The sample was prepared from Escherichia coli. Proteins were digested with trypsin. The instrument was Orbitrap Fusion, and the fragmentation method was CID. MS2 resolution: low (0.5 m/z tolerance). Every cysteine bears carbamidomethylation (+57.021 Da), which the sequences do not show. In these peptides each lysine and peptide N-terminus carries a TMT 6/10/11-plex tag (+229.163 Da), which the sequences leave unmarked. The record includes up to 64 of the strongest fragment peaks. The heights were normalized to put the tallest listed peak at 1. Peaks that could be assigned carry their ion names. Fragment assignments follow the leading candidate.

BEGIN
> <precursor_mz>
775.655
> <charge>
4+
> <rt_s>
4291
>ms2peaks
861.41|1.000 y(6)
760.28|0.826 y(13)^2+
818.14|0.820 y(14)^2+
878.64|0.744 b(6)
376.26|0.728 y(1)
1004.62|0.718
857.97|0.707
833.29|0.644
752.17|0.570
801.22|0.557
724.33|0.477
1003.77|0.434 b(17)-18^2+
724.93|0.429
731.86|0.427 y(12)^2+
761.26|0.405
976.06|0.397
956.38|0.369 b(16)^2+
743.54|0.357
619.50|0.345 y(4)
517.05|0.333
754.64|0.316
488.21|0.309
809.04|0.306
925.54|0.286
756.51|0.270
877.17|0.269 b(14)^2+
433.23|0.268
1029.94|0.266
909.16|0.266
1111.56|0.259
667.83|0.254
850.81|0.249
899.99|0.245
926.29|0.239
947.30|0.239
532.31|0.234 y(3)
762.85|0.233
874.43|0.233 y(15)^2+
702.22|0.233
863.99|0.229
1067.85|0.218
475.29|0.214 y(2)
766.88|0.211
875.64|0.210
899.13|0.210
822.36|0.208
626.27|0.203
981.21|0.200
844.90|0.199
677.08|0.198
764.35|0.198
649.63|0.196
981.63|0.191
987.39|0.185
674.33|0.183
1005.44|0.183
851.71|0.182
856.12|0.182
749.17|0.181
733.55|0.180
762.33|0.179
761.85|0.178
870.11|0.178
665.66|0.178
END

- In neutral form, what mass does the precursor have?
  Applying (m/z − 1.00728) × 4 yields 3098.591 Da.

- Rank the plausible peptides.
  QFSGTQPLYTLDGDGTLTNNQSGVK - high, 99%